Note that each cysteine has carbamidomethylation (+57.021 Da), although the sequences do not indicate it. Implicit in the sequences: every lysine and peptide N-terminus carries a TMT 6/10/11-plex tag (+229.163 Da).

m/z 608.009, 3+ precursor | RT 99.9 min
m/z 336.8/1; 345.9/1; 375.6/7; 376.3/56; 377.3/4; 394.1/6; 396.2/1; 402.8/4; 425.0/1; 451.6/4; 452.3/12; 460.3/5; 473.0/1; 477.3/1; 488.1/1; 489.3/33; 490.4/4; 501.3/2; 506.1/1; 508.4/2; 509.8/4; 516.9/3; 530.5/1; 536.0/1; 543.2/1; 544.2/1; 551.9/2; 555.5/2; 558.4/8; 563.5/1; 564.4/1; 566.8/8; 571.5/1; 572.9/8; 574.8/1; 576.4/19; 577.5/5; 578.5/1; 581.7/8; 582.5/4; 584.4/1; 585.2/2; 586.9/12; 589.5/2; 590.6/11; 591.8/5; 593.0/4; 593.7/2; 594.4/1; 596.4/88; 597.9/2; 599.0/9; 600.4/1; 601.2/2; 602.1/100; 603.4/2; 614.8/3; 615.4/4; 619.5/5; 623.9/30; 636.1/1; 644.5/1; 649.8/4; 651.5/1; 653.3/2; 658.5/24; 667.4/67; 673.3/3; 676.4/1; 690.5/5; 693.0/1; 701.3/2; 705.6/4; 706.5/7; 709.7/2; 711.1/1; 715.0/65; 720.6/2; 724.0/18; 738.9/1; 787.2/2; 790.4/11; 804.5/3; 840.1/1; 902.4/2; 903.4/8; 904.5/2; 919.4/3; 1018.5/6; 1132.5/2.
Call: EFLGNLDNNSLK, secure, 99%
Modifications: only the fixed ones; Molecular formula: C75[13C]8H134N18[15N]2O25; Calculated mass: 1821.0038 Da; Matched intensity: 49%; Bonds covered: 8 of 11; Source protein: Lactadherin (Mfge8, P21956); Taxon: Mus musculus; Order not shown by the fragments: E1-L3, G4-N5
Annotated peaks: 376.3 -> y_1 | 377.3 -> y_1 iso1 | 402.8 -> y_5^2 | 452.3 -> b_6^2 | 460.3 -> y_6^2 | 489.3 -> y_2 | 490.4 -> y_2 iso1 | 509.8 -> b_7^2 | 516.9 -> y_7^2 | 566.8 -> b_8^2 | 576.4 -> y_3 | 577.5 -> y_3 iso1 | 619.5 -> b_3 | 623.9 -> b_9^2 | 667.4 -> b_10^2 | 690.5 -> y_4 | 715.0 -> b_11-18^2 | 724.0 -> b_11^2 | 790.4 -> b_5 | 804.5 -> y_5 | 903.4 -> b_6 | 904.5 -> b_6 iso1 | 919.4 -> y_6 | 1018.5 -> b_7

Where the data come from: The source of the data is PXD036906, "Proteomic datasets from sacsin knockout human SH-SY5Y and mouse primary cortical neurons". Sampled organism(s): Mus musculus. Peptides were produced with trypsin as the protease. Fragment ions were generated by CID. MS2 resolution: low (0.5 m/z tolerance).